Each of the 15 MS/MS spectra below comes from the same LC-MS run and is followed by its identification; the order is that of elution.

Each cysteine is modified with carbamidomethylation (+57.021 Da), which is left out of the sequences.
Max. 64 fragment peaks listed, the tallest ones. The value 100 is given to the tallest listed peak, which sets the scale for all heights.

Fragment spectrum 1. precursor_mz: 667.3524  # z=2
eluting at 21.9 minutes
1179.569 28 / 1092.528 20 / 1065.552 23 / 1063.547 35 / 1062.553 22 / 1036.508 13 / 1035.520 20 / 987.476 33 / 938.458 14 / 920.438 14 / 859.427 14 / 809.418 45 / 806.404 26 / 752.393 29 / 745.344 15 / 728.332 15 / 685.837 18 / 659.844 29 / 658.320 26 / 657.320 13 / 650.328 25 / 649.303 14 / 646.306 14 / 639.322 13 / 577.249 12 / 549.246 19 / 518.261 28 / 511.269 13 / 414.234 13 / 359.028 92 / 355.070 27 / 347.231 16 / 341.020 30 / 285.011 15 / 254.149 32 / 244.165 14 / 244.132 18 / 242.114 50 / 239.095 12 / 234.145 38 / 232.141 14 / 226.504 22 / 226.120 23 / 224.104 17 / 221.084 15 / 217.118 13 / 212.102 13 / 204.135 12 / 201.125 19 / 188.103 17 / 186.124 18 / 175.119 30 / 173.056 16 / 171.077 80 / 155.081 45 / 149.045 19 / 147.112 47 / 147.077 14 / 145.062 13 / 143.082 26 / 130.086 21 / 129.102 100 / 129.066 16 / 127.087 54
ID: KGESQTNIEISK
Assignment confidence: highly likely
Assigned peaks:
ion	m/z
y_1-H2O	129.102
y_1-NH3	130.086
y_1	147.112
b_2	186.124
y_2-NH3	217.118
y_2	234.145
y_3	347.231
b_7-NH3	728.332
b_7	745.344
b_9	987.476

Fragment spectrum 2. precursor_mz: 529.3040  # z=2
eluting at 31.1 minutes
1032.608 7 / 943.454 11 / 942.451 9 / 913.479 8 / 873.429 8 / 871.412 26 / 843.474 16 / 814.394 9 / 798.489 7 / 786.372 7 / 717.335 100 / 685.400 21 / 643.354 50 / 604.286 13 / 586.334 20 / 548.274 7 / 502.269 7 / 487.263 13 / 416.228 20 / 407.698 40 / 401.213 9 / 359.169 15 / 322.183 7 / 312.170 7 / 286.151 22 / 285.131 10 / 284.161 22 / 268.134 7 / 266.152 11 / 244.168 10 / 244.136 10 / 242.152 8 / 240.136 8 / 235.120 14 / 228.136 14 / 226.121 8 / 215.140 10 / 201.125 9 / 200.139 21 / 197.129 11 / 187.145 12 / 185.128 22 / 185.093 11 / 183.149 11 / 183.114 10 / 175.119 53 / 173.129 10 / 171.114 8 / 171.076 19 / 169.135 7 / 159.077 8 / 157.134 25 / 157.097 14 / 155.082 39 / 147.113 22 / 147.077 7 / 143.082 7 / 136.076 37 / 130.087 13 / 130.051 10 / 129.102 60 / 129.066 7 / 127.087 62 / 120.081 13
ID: LTSLPATAQR
Assignment confidence: highly likely
Assigned peaks:
ion	m/z
y_1	175.119
a_2	187.145
b_2-H2O	197.129
b_2	215.140
b_3-H2O	284.161
y_2-NH3	286.151
y_6++	322.183
y_6	643.354
y_8	843.474

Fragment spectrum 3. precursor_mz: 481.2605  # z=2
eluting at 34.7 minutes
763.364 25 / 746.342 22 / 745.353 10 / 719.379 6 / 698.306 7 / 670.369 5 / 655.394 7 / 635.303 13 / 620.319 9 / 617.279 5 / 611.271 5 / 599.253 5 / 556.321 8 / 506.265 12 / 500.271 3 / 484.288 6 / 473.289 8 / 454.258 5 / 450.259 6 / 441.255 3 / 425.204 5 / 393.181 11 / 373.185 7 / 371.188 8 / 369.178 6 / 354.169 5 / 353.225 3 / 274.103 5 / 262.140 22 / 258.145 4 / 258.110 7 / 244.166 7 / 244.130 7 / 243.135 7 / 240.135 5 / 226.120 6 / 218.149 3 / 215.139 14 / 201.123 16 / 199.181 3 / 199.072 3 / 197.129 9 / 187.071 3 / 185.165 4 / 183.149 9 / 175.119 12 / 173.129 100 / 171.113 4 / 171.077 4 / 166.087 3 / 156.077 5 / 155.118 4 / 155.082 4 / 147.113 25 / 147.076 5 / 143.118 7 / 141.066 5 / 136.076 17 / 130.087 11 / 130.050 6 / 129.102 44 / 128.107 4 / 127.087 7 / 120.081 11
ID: ELVM(+15.99)NALR
Assignment confidence: highly likely
Assigned peaks:
ion	m/z
y_1	175.119
a_2	215.139
b_2	243.135
y_4	473.289
y_5-CH4SO	556.321
y_5	620.319
y_6-CH4SO	655.394
y_6	719.379

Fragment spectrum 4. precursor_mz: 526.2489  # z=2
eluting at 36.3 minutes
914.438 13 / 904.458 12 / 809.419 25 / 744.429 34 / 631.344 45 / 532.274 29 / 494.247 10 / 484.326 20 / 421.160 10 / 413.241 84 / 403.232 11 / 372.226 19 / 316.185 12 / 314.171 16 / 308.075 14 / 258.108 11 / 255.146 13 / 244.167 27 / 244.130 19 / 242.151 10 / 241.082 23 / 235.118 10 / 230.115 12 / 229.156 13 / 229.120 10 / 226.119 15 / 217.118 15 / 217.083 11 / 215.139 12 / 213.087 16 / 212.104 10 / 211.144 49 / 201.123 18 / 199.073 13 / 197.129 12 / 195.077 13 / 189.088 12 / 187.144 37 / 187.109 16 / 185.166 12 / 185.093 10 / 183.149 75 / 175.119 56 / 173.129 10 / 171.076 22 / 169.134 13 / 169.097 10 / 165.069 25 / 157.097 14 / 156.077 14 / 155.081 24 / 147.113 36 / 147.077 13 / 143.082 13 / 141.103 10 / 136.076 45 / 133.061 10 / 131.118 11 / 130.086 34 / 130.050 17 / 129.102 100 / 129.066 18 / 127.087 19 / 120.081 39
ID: M(+15.99)CLVEVER
Assignment confidence: almost certain
Assigned peaks:
ion	m/z
y_1	175.119
b_2	308.075
y_3	403.232
b_3	421.160
y_4	532.274
y_5	631.344
y_6	744.429
y_7	904.458

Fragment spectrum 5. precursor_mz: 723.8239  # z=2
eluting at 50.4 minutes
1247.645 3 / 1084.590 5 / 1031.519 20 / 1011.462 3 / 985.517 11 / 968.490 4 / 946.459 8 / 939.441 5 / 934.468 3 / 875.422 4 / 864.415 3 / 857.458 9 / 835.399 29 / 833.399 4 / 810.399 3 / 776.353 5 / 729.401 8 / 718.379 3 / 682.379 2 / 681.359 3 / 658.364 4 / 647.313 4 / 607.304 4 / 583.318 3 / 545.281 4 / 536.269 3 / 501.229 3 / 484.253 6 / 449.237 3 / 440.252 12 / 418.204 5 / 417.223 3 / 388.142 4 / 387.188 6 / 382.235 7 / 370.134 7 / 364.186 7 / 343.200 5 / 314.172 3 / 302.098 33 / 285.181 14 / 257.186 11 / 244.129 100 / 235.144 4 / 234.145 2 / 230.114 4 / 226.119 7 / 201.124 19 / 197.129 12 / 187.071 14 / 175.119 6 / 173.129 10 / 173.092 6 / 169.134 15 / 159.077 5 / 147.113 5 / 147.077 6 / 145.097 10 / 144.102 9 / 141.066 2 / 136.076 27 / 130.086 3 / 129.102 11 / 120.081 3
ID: TADGYEEASAAFSK
Assignment confidence: highly likely
Assigned peaks:
ion	m/z
immonium F	120.081
y_1-H2O	129.102
y_1-NH3	130.086
immonium Y	136.076
a_2	145.097
y_1	147.113
b_2	173.092
y_2	234.145
y_3-NH3	364.186
y_7	681.359
y_8	810.399
y_9	939.441

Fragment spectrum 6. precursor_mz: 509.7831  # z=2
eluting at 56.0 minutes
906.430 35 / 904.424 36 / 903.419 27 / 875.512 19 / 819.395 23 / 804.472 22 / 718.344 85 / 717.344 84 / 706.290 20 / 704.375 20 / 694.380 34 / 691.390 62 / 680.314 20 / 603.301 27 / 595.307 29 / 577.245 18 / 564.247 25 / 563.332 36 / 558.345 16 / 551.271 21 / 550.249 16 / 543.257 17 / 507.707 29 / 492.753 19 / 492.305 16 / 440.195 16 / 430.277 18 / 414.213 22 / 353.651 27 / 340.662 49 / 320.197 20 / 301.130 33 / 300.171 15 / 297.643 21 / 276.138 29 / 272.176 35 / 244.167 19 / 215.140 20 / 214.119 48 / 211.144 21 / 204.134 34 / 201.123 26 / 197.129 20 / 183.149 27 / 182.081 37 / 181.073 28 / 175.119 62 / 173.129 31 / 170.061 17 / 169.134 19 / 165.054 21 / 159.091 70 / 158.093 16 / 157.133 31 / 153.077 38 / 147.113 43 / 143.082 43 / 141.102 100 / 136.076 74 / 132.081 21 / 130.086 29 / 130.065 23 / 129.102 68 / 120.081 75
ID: NPIVDLYGK
Assignment confidence: highly likely
Assigned peaks:
ion	m/z
y_1-H2O	129.102
y_1-NH3	130.086
immonium Y	136.076
y_1	147.113
y_2	204.134
y_5	595.307
y_6	694.380
Further peaks fit a co-eluting peptide: AAAIQAGFLR/2 at m/z 509.30, with b_2 143.082, y_1 175.119, b_3 214.119, y_5 563.332, y_6 691.390, y_7 804.472, y_8 875.512

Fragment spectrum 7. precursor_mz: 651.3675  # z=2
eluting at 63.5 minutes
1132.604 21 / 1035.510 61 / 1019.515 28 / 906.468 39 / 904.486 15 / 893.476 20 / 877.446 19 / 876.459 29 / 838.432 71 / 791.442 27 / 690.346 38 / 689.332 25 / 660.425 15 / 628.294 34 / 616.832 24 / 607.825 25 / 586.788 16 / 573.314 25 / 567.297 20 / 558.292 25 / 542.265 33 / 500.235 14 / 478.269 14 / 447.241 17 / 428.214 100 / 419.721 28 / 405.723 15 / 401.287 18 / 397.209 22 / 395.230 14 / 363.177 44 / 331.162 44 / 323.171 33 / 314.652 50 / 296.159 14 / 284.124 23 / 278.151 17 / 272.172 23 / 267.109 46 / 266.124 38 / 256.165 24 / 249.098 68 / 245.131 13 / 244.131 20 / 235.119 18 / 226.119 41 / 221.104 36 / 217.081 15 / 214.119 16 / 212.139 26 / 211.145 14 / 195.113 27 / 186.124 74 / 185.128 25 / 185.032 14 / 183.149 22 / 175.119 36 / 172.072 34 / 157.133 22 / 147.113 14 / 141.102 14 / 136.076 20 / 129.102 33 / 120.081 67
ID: ALAAVSALCVAGAK
Assignment confidence: highly likely
Assigned peaks:
ion	m/z
y_1-H2O	129.102
y_1	147.113
a_2	157.133
b_2	185.128
b_3	256.165
y_9	876.459

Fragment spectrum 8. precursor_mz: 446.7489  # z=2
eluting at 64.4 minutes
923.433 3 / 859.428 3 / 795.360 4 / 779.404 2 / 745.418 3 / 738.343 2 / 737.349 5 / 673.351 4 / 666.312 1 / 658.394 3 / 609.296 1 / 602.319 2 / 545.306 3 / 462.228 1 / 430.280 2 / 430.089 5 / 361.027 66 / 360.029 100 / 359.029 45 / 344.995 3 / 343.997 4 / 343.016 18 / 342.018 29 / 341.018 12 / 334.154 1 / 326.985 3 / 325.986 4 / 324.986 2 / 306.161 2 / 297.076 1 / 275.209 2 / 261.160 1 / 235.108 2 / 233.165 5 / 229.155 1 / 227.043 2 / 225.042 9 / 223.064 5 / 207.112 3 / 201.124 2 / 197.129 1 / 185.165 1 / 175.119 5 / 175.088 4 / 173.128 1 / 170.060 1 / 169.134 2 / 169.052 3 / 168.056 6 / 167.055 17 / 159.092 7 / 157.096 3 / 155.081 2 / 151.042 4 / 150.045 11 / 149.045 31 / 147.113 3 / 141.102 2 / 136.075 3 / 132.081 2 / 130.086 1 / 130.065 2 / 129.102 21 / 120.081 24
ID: FSLDLAAR
Assignment confidence: highly likely
Assigned peaks:
ion	m/z
immonium F	120.081
y_1	175.119
a_2	207.112
b_2	235.108
y_4	430.280
y_5	545.306
y_6	658.394
y_7	745.418

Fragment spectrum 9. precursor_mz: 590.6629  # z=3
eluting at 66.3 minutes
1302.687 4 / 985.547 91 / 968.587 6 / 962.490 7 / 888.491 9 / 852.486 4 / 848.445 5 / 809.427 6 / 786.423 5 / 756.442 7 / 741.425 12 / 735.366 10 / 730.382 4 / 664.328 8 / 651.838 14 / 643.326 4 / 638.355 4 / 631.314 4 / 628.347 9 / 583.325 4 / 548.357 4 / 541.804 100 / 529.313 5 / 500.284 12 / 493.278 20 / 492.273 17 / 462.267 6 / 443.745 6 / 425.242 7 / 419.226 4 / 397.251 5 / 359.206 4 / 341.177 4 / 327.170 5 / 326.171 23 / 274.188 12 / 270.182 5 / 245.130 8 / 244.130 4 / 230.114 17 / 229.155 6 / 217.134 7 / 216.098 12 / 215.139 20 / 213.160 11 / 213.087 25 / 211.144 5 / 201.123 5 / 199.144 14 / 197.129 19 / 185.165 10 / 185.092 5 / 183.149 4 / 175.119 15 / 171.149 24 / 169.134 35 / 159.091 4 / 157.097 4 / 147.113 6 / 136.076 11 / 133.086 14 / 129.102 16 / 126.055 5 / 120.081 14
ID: VVLGVPDKNLASDISSR
Assignment confidence: highly likely
Assigned peaks:
ion	m/z
a_2	171.149
y_1	175.119
b_2	199.144
y_4	462.267
y_12-NH3++	643.326
y_12++	651.838
y_6	664.328
y_7	735.366
y_15++	786.423
y_8	848.445
y_9	962.490

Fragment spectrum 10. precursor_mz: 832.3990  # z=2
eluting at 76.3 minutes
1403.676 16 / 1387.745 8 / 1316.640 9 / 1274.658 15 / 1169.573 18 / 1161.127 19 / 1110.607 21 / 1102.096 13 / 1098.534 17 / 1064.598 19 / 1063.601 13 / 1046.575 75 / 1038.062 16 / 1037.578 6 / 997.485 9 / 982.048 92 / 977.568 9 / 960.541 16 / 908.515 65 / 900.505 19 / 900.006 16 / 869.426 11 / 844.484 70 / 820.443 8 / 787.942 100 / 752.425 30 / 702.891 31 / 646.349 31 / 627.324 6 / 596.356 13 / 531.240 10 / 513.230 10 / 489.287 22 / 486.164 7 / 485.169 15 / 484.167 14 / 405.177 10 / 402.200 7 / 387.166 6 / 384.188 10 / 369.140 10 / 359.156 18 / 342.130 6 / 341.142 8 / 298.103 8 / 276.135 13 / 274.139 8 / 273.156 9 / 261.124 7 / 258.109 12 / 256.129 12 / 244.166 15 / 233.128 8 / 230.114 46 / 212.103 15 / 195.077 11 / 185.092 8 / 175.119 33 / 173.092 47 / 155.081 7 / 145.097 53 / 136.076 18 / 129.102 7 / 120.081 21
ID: YPSFATQNQGFFTR
Assignment confidence: highly likely
Assigned peaks:
ion	m/z
immonium F	120.081
immonium Y	136.076
y_1	175.119
a_2	233.128
b_2	261.124
y_5	627.324
y_7	869.426
y_8	997.485
y_9	1098.534
y_10	1169.573
y_11	1316.640
y_12	1403.676

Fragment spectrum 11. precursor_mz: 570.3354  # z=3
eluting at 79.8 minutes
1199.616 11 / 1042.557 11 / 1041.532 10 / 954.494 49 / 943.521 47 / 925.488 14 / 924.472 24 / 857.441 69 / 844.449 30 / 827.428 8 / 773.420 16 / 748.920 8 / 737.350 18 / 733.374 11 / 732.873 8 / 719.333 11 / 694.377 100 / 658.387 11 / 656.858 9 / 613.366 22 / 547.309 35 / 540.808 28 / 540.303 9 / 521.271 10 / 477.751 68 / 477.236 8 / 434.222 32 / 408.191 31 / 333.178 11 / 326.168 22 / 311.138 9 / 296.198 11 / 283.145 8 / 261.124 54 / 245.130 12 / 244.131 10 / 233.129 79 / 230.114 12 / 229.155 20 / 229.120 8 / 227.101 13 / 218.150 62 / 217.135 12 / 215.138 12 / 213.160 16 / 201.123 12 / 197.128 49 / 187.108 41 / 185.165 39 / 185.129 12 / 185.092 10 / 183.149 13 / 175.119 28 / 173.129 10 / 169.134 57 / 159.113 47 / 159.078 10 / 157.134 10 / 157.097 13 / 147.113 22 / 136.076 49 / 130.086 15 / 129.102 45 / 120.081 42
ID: LVALIDDDLKPEVIR
Assignment confidence: highly likely
Assigned peaks:
ion	m/z
y_1	175.119
a_2	185.165
b_2	213.160
b_10-NH3++	540.303
y_5	613.366
y_11++	656.858
y_13++	748.920
y_10	1199.616

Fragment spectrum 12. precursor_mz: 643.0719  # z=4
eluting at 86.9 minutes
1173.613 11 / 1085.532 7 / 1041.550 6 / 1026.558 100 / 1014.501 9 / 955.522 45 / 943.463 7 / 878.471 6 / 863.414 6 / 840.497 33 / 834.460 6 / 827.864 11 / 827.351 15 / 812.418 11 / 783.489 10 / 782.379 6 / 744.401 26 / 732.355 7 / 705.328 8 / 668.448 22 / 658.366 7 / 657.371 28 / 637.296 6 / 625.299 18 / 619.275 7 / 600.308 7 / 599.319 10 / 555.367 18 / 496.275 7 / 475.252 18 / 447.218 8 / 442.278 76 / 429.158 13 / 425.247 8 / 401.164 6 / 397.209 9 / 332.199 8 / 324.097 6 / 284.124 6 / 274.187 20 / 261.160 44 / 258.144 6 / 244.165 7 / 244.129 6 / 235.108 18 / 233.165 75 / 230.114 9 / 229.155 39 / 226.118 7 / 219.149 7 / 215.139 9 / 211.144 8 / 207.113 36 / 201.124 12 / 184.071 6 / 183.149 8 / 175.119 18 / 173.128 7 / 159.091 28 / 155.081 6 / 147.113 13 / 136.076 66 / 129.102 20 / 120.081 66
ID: AYINTNHPNFLGAAAAMSHVVNEK
Assignment confidence: highly likely
Assigned peaks:
ion	m/z
immonium F	120.081
y_1-H2O	129.102
immonium Y	136.076
y_1	147.113
a_2	207.113
b_2	235.108
y_2-H2O	258.144
b_8-H2O++	447.218
int. PNFLGA	600.308
y_7	812.418
y_8	943.463
y_9	1014.501
y_10	1085.532
Further peaks fit a co-eluting peptide: LFADGDLIPLGR/2 at m/z 643.86, with y_1 175.119, b_2 261.160, b_3 332.199, y_4 442.278, b_6 619.275, y_6 668.448, b_7 732.355, y_8 840.497, y_9 955.522, y_10 1026.558

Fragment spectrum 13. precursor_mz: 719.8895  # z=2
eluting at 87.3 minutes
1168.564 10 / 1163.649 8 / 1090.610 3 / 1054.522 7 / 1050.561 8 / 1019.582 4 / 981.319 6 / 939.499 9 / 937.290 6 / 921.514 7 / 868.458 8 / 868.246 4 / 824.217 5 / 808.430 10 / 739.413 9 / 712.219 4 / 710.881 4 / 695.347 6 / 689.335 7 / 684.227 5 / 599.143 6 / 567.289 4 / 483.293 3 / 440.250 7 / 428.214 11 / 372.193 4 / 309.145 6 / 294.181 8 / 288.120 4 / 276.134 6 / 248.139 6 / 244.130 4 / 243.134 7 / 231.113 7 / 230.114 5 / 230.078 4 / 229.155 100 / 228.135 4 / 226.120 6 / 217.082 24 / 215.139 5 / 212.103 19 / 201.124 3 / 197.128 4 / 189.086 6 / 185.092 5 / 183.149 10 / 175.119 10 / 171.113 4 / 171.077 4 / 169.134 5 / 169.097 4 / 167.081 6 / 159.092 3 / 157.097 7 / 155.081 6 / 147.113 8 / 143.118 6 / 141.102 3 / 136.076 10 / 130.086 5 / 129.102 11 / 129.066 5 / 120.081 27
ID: QFLEILQTYQR
Assignment confidence: almost certain
Assigned peaks:
ion	m/z
immonium F	120.081
immonium Y	136.076
y_1	175.119
a_2	248.139
b_2	276.134
b_3-NH3	372.193
y_4	567.289
y_5	695.347
precursor-H2O++	710.881
y_6	808.430
y_7	921.514
y_8	1050.561
y_9	1163.649
Further peaks fit a co-eluting peptide: VGINDAEGFQLFK/2 at m/z 719.37, with y_1 147.113, b_2 157.097, y_2 294.181, y_6 739.413, y_7 868.458, y_8 939.499, y_9 1054.522, y_10 1168.564

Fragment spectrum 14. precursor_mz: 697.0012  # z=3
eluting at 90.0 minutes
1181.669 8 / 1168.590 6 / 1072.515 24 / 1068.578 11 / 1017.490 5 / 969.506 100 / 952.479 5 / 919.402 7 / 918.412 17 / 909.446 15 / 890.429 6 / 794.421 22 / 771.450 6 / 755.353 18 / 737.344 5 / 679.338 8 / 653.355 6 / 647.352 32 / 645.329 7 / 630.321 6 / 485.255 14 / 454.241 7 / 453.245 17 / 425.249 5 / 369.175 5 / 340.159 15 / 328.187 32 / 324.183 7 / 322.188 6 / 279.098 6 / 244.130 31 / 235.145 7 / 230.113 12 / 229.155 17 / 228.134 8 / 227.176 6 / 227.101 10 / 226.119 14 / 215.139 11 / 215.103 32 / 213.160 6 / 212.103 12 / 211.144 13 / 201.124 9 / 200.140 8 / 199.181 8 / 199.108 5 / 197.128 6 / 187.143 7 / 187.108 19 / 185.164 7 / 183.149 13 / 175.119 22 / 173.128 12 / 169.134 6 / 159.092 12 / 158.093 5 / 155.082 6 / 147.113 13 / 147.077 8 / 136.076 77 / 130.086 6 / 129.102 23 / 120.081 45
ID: AHLM(+15.99)GTQYVYDFPEVFR
Assignment confidence: almost certain
Assigned peaks:
ion	m/z
immonium F	120.081
immonium Y	136.076
y_1-NH3	158.093
y_1	175.119
b_3	322.188
y_5++	324.183
b_7-H2O++	369.175
y_5-NH3	630.321
y_5	647.352
b_7-H2O	737.344
b_7	755.353
y_6	794.421
y_7	909.446
b_8	918.412
b_9	1017.490
y_8	1072.515

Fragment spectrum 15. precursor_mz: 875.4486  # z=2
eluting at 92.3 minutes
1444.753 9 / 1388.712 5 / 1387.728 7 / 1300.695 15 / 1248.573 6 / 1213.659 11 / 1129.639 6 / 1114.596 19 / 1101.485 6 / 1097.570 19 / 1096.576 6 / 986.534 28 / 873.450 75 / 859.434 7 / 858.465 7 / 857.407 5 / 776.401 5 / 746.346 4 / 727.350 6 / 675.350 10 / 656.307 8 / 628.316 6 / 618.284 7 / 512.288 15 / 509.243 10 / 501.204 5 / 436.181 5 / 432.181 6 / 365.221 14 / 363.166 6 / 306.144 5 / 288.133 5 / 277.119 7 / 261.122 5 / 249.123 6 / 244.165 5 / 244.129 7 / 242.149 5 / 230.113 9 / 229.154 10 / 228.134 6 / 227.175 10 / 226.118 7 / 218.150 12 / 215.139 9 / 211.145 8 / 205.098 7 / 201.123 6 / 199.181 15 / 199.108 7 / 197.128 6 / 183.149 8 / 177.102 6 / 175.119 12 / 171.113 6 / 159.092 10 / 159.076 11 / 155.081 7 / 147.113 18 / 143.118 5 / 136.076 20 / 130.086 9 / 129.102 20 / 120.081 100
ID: TGFGSSVQLPTYFFAK
Assignment confidence: almost certain
Assigned peaks:
ion	m/z
immonium F	120.081
y_1-H2O	129.102
y_1-NH3	130.086
immonium Y	136.076
y_1	147.113
b_2	159.076
int. PT-CO	171.113
int. GF-CO	177.102
int. LP-CO	183.149
int. PT	199.108
y_2-NH3	201.123
int. GF	205.098
int. LP	211.145
y_2	218.150
int. VQ	228.134
int. QL	242.149
b_3-H2O	288.133
b_3	306.144
b_4	363.166
y_3	365.221
int. PTYF	509.243
y_4	512.288
b_7-H2O	618.284
int. PTYFF	656.307
y_5	675.350
int. PTYFFA	727.350
b_8-H2O	746.346
y_6	776.401
b_9-H2O	859.434
y_7	873.450
y_8	986.534
y_9-H2O	1096.576
y_9-NH3	1097.570
y_9	1114.596
y_10	1213.659
y_11	1300.695
y_12	1387.728
y_13	1444.753

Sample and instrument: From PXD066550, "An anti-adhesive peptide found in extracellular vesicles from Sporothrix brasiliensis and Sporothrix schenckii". Sample source (organism): Sporothrix sp. Extracellular vesicles were isolated from two sporotrichosis agents, Sporothrix brasiliensis and Sporothrix schenckii, grown on solid medium, and their protein cargo was characterised by label-free proteomics to find shared and species-specific components. Three biological replicates per species were run, mostly in technical duplicate. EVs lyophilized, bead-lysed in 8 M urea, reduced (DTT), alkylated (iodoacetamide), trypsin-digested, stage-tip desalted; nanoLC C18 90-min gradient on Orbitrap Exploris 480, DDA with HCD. Digest: trypsin. Instrument and fragmentation method: Orbitrap Exploris 480, HCD.